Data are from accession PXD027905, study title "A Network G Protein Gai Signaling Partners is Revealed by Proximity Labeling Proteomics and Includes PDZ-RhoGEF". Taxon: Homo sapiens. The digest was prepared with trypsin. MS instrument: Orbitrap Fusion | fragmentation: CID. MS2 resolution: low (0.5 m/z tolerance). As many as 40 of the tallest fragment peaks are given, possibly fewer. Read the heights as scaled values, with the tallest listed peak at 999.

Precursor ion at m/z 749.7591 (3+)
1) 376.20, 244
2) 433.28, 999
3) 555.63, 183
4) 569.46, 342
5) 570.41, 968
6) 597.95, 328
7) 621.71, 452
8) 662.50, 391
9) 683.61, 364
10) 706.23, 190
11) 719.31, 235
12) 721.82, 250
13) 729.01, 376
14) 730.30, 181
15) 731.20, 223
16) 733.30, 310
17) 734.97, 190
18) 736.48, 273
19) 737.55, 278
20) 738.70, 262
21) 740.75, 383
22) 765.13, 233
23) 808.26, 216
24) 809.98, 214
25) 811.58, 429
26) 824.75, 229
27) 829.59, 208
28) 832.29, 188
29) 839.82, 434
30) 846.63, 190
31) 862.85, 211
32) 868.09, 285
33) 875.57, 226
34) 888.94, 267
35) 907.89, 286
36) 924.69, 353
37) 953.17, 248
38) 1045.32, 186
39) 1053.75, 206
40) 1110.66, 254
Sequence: [TMT6plex]-IILEIIEGMC[Carbamidomethyl]YLHGK[TMT6plex] (confident)
Modified residues: a TMT 6/10/11-plex tag on the N-terminus, carbamidomethylation on C10 and a TMT 6/10/11-plex tag on K15; Chemical formula: C97[13C]8H173N21[15N]2O26S2; Monoisotopic mass: 2246.2573 Da; Share of listed intensity explained: 56%; Bond coverage: 11 of 14; Neutral mass: 2246.255 Da
Peaks accounted for: 376.20 y1, 433.28 y2, 569.46 b3 or y7++, 570.41 y3, 597.95 y8++, 621.71 b9++, 662.50 y9++, 683.61 y4, 719.31 y10++, 811.58 b5, 829.59 y5-NH3, 839.82 b12++ or y12++, 846.63 y5, 907.89 b13++, 924.69 b6, 953.17 y14++, 1053.75 b7, 1110.66 b8